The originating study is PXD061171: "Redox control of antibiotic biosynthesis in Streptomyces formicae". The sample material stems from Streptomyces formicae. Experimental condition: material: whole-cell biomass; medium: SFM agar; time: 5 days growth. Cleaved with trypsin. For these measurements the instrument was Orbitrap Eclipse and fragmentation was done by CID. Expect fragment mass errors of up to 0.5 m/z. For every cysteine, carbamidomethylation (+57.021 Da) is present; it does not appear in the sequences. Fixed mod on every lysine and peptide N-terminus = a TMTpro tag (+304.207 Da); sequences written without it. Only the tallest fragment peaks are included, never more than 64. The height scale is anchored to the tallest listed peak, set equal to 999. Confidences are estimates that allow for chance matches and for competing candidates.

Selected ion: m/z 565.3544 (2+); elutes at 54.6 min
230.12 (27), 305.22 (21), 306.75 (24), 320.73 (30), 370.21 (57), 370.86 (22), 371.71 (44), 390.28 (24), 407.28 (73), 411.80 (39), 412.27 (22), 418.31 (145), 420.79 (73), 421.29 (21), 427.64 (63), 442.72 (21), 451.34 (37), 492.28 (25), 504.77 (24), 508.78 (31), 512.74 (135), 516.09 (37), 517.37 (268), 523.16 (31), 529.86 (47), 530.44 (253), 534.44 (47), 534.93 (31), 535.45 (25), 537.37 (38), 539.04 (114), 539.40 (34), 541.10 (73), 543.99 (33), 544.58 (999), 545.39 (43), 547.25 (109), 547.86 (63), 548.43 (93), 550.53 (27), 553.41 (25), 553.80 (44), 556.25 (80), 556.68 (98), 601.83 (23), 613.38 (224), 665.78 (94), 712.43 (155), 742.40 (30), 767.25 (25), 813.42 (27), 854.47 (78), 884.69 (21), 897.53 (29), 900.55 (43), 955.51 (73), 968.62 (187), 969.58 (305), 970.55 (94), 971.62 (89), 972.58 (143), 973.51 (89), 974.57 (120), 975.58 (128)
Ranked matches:
  LVPAGAAAR (prob. 99%)
Modified residues: only the fixed ones
Elemental formula: C44[13C]7H89N13[15N]2O13
Error: +0.2 ppm
Cleavages seen: 5 of 8
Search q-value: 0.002
Species: Streptomyces formicae
Interpreted peaks: y4-18 370.21; a1 390.28; b1 418.31; b2 517.37; prec-18^2 556.68; y7 613.38; y8 712.43; b5 742.40; b7 884.69; b8 955.51